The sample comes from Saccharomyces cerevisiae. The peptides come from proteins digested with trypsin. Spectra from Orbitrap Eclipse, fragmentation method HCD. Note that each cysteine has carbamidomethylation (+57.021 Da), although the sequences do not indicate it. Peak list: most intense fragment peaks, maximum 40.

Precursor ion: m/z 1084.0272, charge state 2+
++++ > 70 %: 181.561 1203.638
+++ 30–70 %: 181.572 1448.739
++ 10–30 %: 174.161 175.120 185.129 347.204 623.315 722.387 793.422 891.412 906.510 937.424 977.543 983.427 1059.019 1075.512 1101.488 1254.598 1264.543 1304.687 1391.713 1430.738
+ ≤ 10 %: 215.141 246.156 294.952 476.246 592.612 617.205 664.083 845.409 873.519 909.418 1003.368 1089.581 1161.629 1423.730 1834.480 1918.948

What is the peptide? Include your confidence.
IAEGSNM(ox)GSTPEAIAVFETAR
Assignment confidence: 0.99
Also possible: none close

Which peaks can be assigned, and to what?
175.12 (y1) | 185.13 (b2) | 246.16 (y2) | 347.20 (y3) | 476.25 (y4) | 623.32 (y5) | 722.39 (y6) | 793.42 (y7) | 906.51 (y8) | 977.54 (y9) | 1075.51 (parent-NH3²⁺) | 1203.64 (y11) | 1304.69 (y12) | 1391.71 (y13) | 1430.74 (y14-H2O) | 1448.74 (y14)

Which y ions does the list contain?
y1, y2, y3, y4, y5, y6, y7, y8, y9, y11, y12, y13 and y14.